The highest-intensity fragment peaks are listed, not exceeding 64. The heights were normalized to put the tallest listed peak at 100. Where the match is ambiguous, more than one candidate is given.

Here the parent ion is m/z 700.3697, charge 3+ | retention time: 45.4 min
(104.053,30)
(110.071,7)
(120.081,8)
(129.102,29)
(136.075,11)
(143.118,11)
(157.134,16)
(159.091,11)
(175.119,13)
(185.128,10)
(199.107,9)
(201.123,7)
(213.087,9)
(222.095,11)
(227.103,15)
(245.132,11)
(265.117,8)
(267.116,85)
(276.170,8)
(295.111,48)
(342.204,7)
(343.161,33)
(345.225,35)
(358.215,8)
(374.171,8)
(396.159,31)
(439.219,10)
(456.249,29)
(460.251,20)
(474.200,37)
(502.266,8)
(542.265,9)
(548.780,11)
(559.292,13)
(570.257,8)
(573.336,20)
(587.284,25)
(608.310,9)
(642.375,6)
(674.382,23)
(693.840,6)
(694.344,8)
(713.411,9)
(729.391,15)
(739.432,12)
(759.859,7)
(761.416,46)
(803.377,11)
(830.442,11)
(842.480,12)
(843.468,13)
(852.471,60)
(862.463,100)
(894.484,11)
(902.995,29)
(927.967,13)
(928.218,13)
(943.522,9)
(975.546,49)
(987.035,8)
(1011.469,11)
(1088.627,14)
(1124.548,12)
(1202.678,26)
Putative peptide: MYTPEFKNILTSTLDGLR
Assignment confidence: confident
Molecular formula: C94H151N23O29S
Intensity explained: 63%
Cleavages seen: 12 of 17
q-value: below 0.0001
Taxon: Akkermansia muciniphila
Residues the ladder does not order: M1-Y2, P4-K7, G16-L17
Identified fragments: 175.119 is y1 | 345.225 is y3 | 460.251 is y4 | 573.336 is y5 | 674.382 is y6 | 761.416 is y7 | 862.463 is y8 | 975.546 is y9 | 1088.627 is y10 | 1202.678 is y11 | 852.471 is y15 2+ | 902.995 is y16 2+ | 295.111 is b2 | 396.159 is b3 | 1011.469 is b8 | 1124.548 is b9 | 843.468 is y15-H2O 2+ | 894.484 is y16-NH3 2+ | 267.116 is a2 | 199.107 is internal TP | 227.103 is internal PE | 265.117 is internal YT | 276.170 is internal FK | 374.171 is internal PEF | 502.266 is internal PEFK | 729.391 is internal PEFKNI | 104.053 is immonium M | 120.081 is immonium F | 136.075 is immonium Y

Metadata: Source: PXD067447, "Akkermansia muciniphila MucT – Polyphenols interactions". Organism of origin: Akkermansia muciniphila ATCC BAA-835. Recorded for this sample: strain: MucT (ATCC BAA-835); material: cells; medium: basal medium; treatment: vehicle control; time: 12 h. The enzyme used for digestion was trypsin. The peptide ions were fragmented by HCD; the mass spectrometer was Orbitrap Exploris 480.